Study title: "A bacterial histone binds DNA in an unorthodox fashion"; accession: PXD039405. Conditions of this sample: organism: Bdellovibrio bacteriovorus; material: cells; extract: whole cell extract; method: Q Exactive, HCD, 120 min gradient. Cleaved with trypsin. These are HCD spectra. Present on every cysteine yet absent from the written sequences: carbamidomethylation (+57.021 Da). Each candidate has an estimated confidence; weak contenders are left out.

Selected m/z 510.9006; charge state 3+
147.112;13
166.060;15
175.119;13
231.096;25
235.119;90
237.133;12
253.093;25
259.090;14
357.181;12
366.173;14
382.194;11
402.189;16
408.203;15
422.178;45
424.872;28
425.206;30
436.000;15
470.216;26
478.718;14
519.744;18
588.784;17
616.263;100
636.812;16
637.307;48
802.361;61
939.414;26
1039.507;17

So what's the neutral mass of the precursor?
In daltons, 1529.680, from (m/z − 1.00728) × 3.

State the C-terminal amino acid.
That is arginine (R).

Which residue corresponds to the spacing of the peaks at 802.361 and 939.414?
Difference 137.053, in line with histidine (H) (residue mass 137.059).

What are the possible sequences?
EEPHVHSVGHCSR
Certainty: high

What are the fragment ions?
175.119 = y1, 231.096 = a2, 235.119 = internal PH, 237.133 = internal HV, 259.090 = b2, 422.178 = y3, 424.872 = y11+++, 425.206 = y11+++ isotope, 470.216 = y8++, 519.744 = y9++, 616.263 = y5, 636.812 = y11++, 802.361 = y7, 939.414 = y8